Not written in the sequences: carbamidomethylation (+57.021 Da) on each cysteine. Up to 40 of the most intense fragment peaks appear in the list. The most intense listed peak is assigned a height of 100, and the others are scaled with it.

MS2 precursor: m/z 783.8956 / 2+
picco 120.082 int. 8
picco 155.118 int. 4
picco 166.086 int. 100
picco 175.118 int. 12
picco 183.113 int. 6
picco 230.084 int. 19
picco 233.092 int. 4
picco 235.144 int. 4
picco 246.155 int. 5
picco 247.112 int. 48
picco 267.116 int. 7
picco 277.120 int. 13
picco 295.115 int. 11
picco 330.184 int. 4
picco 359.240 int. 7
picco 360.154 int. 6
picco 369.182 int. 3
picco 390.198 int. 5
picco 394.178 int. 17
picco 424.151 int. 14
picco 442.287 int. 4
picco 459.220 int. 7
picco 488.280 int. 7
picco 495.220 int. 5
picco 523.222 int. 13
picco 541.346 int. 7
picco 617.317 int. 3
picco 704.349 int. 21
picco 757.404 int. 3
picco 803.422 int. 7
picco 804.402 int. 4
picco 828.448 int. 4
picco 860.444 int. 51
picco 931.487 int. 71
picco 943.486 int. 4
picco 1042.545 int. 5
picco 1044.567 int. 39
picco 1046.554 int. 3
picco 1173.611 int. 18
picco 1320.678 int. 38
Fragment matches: 175.118 (y1 +R); 246.155 (y2 +A); 359.240 (y3 +I); 488.280 (y4 +E); 617.317 (y5 +E); 704.349 (y6 +S); 803.422 (y7 +V); 860.444 (y8 +G); 931.487 (y9 +A); 1044.567 (y10 +I); 1173.611 (y11 +E); 1320.678 (y12 +F); 247.112 (b2 +VM[Oxidation]); 394.178 (b3 +F); 523.222 (b4 +E); 183.113 (b2-CH4SO); 459.220 (b4-CH4SO); 277.120 (FE internal); 390.198 (FEI internal); 424.151 (M[Oxidation]FE internal); 120.082 (immonium F)
Candidate: VM[Oxidation]FEIAGVSEEIAR 99%
PTMs: oxidation on M2
Elemental formula: C68H111N17O23S
Monoisotopic mass: 1565.7759 Da
Mass error: +0.4 ppm
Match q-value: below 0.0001
Protein match: Large ribosomal subunit protein uL16 (rplP, P0A475)
Measured neutral mass: 1565.777 Da
Order taken from the database: V1-M2

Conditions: Organism: Streptococcus pneumoniae TIGR4. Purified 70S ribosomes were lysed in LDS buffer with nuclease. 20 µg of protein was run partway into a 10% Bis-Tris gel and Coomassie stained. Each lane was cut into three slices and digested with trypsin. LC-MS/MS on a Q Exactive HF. Sample conditions: strain: TIGR4; material: purified 70S ribosome; extract: in-gel trypsin digest, three gel slices. Digestion protease: trypsin. For these measurements the instrument was Q Exactive HF.